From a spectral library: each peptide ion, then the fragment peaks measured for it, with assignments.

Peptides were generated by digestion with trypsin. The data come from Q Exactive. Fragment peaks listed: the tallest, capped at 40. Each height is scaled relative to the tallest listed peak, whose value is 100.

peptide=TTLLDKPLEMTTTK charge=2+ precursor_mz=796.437
104.053 4 M immonium | 112.076 6 | 129.103 71 y1-H2O | 130.087 42 y1-NH3 | 136.076 4 | 141.066 4 |
147.113 30 y1 | 157.097 16 | 175.108 32 a2 | 183.149 12 internal PL-CO | 185.092 64 b2-H2O | 187.144 13 internal TL-CO |
199.181 14 | 203.103 55 b2 | 211.144 10 internal PL | 215.139 7 internal TL | 226.119 22 | 230.150 5 y2-H2O |
244.130 14 internal DK | 248.160 22 y2 | 298.177 100 b3-H2O | 316.187 22 b3 | 340.188 33 internal PLE | 342.201 13 internal LLD |
349.208 15 y3 | 443.897 4 | 450.258 14 y4 | 471.228 11 internal PLEM | 544.300 5 b5 | 554.261 5 |
572.276 4 internal PLEMT | 581.297 18 y5 | 710.338 11 y6 | 714.358 4 | 920.480 94 y8 | 1048.567 14 y9 |
1163.595 28 y10 | 1276.666 6 | 1277.696 5 | 1544.353 5
ID confidence: 0.99

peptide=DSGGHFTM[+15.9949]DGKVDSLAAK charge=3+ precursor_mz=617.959
101.071 11 | 110.072 32 H immonium | 115.051 4 internal GG | 120.081 11 F immonium | 129.103 100 y1-H2O | 130.050 8 |
130.087 38 y1-NH3 | 136.076 15 | 147.113 40 y1 | 173.129 4 | 175.072 20 a2 | 175.119 4 |
185.056 7 b2-H2O | 186.124 9 internal GK | 195.088 6 internal GH | 200.139 8 y2-H2O | 201.124 7 y2-NH3 | 203.067 8 b2 |
218.150 23 y2 | 252.109 9 internal GGH | 283.140 3 | 289.188 13 y3 | 298.141 6 internal DSL-H2O | 316.153 4 internal DSL |
387.187 4 internal DSLA | 426.173 13 a5 | 444.150 4 | 454.171 15 b5 | 458.222 4 | 489.304 14 y5 |
569.261 9 | 601.235 9 b6 | 604.332 19 y6 | 677.295 20 | 703.400 33 y7 | 887.439 4 |
888.517 7 y9 | 900.346 4 b9-CH4SO | 974.392 5 | 1196.719 3
ID confidence: 0.99

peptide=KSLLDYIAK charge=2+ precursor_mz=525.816
101.071 11 | 101.108 6 a1 | 110.072 6 | 120.081 17 | 129.103 100 y1-H2O | 130.087 28 y1-NH3 |
136.076 48 Y immonium | 147.113 31 y1 | 171.113 5 | 173.129 14 | 175.120 11 | 183.113 5 |
199.108 5 b2-NH3 | 200.140 7 y2-H2O | 201.124 22 y2-NH3 | 214.155 12 | 218.151 33 y2 | 242.151 8 |
249.160 6 | 251.103 7 internal DY-CO | 253.166 5 | 279.098 9 internal DY | 317.177 7 | 319.166 5 |
331.236 11 y3 | 342.203 10 internal LLD | 392.183 20 internal LDY | 429.237 12 internal SLLD | 461.203 5 | 477.270 7 y4-NH3 |
494.297 15 y4 | 557.328 5 b5 | 564.304 5 | 574.287 5 | 592.298 9 y5-NH3 | 609.324 7 y5 |
720.396 9 b6 | 722.406 9 y6 | 922.531 11 y8 | 923.522 5
ID confidence: 0.99